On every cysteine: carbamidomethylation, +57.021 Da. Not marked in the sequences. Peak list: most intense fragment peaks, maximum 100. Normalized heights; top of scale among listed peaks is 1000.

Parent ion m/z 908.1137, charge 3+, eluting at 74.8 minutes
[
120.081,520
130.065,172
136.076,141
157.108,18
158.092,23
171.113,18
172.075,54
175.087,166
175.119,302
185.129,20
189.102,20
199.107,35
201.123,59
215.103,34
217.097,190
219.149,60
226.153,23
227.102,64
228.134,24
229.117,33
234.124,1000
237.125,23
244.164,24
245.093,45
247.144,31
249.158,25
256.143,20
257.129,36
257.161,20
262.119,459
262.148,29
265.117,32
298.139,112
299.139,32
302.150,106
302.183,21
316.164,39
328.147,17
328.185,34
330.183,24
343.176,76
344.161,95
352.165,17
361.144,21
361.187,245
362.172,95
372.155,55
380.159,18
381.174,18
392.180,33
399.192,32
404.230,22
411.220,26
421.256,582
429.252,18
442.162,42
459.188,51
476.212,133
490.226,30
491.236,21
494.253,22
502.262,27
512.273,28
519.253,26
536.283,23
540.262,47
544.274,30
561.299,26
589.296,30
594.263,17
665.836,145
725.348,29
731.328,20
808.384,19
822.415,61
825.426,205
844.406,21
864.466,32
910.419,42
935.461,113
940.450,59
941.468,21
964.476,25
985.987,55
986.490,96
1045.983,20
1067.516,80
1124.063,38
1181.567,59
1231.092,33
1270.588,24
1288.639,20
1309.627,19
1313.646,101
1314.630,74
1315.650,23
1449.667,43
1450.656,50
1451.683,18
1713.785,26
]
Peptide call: NFVDLYTPEALEPHRDFAADFVR
Confidence: very high
Modifications: none | Error: +0.2 ppm | Bonds covered: 13 of 22 | Protein match: Ice nucleation protein (PROFUN_00189, A0A2P6P0Y4) | Protein positions: 685-707 | Order taken from the database: N1-F2, P8-E9, A10-E12, P13-R15, F17-A19, F21-V22
Interpreted peaks: 175.119 (y1), 421.256 (y3), 536.283 (y4), 825.426 (y7), 940.450 (y8), 665.836 (y11^2+), 822.415 (y14^2+), 935.461 (y16^2+), 985.987 (y17^2+), 1067.516 (y18^2+), 1124.063 (y19^2+), 1181.567 (y20^2+), 1231.092 (y21^2+), 262.119 (b2), 361.187 (b3), 476.212 (b4), 589.296 (b5), 157.108 (y1-H2O), 158.092 (y1-NH3), 257.161 (y2-NH3), 404.230 (y3-NH3), 519.253 (y4-NH3), 540.262 (y9-NH3^2+), 1313.646 (y11-NH3), 245.093 (b2-NH3), 343.176 (b3-H2O), 344.161 (b3-NH3), 459.188 (b4-NH3), 234.124 (a2), 561.299 (a5), 171.113 (internal TP-CO), 185.129 (internal AL), 199.107 (internal TP), 201.123 (internal DL-CO), 215.103 (internal VD), 219.149 (internal FV-CO), 227.102 (internal PE), 229.117 (internal DL), 247.144 (internal FV), 265.117 (internal YT), 298.139 (internal PEA), 328.147 (internal TPE), 328.185 (internal VDL), 362.172 (internal FVD), 392.180 (internal DLY), 411.220 (internal PEAL), 120.081 (imm F), 136.076 (imm Y), 986.490 (y17^2+ isotope)

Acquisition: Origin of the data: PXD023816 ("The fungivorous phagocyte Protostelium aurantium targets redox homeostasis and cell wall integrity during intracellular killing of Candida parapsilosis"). Organisms in this study: Lodderomyces parapsilosis and Planoprotostelium fungivorum. For digestion, trypsin was used. The data come from Q Exactive HF.